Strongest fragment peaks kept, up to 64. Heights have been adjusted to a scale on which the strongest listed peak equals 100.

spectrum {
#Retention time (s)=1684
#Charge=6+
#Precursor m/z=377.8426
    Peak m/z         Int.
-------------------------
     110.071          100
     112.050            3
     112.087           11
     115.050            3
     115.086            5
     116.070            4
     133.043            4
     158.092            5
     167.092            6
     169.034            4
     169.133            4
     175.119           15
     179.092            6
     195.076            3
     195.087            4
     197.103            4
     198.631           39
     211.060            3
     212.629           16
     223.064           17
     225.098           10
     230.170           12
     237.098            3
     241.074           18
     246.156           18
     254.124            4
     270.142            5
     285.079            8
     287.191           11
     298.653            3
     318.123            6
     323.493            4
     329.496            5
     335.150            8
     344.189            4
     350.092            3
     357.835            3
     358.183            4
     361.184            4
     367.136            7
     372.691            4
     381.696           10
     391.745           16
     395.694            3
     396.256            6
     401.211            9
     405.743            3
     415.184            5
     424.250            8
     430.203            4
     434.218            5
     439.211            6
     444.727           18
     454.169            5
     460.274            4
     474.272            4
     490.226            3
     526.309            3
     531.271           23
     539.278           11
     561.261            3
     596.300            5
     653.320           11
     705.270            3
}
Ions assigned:
m/z 175.119: y1 +R
m/z 335.150: y2 +C(cam)
m/z 434.218: y3 +V
m/z 531.271: y4 +P
m/z 344.189: y5^2 +R
m/z 401.211: y6^2 +N
m/z 444.727: y7^2 +S
m/z 287.191: b1 +(tmt)-G
m/z 424.250: b2 +H
m/z 212.629: b2^2
m/z 539.278: b3 +D
m/z 270.142: b3^2
m/z 596.300: b4 +G
m/z 298.653: b4^2
m/z 653.320: b5 +G
m/z 395.694: b6^2 +H
m/z 439.211: b7^2 +S
m/z 357.835: b9^3 +HG
m/z 415.184: b11^3 +GD
m/z 158.092: y1-NH3
m/z 318.123: y2-NH3
m/z 430.203: b7-H2O^2
m/z 396.256: a2
m/z 115.050: int GG
m/z 167.092: int GH-CO
m/z 195.087: int GH
m/z 197.103: int HS-CO
m/z 225.098: int HS
m/z 358.183: int SNR
m/z 367.136: int HDGG
m/z 110.071: immonium H
m/z 112.087: immonium R-NH3
m/z 133.043: immonium C(cam)
m/z 230.170: intact tag
Match: (tmt)-GHDGGHSHGGDMSNRPVC(cam)R - high
Mods: a TMT 6/10/11-plex tag on the N-terminus and carbamidomethylation on C18
Theoretical neutral mass: 2261.0130 Da
Precursor error: -0.4 ppm
Explained intensity: 62%
Backbone bonds with an ion: 16 of 18
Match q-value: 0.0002
Protein's organism: Homo sapiens
Precursor neutral mass: 2261.012 Da
Order not fixed by the main ion series: H8-G9, G10-D11

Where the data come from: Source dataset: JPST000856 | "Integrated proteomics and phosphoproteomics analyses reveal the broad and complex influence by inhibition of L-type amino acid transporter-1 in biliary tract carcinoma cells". Species: Homo sapiens. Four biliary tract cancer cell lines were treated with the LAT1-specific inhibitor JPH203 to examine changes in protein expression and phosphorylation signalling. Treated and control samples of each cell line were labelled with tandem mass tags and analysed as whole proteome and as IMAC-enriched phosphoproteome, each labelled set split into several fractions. Conditions of this sample: strain: KKU-213; material: biliary tract cancer cells; extract: whole proteome. Digestion was done with trypsin. Data acquired on Q Exactive.